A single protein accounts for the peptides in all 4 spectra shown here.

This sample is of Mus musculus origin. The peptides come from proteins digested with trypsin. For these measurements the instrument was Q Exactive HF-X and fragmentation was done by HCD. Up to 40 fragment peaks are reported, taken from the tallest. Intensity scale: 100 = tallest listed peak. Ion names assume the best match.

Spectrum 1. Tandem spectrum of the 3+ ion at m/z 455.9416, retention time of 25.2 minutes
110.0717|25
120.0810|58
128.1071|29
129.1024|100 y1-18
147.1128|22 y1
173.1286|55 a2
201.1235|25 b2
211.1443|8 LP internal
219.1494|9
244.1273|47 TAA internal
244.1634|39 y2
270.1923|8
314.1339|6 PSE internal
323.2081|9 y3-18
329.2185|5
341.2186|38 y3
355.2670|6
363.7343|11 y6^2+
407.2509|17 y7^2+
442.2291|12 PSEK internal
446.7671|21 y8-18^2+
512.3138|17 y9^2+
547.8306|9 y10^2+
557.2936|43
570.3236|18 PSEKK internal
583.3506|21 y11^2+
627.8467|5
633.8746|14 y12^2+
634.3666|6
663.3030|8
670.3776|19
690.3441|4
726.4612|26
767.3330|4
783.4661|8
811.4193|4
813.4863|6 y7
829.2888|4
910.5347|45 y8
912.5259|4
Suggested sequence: VTAALPSEKKPPK
How sure: 0.99
Competing matches: none close

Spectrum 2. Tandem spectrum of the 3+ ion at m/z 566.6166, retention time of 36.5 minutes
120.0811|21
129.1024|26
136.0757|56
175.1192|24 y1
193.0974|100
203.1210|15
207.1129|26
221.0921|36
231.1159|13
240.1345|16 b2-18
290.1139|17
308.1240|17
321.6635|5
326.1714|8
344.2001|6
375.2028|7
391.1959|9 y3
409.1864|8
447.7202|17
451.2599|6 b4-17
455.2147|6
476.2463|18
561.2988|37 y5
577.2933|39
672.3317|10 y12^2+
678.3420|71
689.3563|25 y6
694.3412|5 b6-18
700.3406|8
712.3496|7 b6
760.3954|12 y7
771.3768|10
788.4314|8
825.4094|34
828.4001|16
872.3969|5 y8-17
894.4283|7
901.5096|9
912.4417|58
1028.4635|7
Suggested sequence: EKPLDEPEAQGLESR
How sure: 0.99
Competing matches: none close

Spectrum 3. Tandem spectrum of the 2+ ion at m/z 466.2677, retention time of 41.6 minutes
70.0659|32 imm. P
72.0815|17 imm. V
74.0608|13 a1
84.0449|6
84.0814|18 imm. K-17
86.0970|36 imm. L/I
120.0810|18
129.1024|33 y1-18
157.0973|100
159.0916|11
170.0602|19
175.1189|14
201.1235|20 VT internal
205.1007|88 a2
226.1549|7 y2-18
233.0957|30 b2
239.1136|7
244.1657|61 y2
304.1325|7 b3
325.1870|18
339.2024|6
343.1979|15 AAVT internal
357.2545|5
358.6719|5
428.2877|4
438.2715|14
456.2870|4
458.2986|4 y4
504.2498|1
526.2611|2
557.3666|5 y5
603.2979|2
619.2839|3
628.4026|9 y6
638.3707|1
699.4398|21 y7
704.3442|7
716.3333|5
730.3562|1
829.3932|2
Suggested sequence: TMAAVTIPK
How sure: 0.99
Competing matches: none close

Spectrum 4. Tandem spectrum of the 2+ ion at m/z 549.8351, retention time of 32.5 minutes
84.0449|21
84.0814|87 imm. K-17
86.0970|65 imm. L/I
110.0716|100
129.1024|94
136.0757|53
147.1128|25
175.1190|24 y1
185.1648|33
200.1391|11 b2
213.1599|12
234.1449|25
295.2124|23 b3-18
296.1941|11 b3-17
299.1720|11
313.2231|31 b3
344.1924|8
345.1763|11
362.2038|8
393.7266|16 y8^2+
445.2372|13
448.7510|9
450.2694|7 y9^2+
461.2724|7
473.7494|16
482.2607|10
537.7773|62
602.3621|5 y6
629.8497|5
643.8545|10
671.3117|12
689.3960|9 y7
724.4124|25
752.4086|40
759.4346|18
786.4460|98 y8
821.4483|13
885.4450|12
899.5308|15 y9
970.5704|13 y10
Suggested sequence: KALPSASLVGR
How sure: 0.99
Competing matches: none close
Likely co-fragmented peptide: RVLGYYHGQIVQSK, charge 3, m/z 549.97; its peaks: y1 147.1128, y2 234.1449, y3 362.2038, y4 461.2724, b6 752.4086, y7 759.4346

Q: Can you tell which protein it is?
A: Death-inducer obliterator 1 (Dido1, Q8C9B9).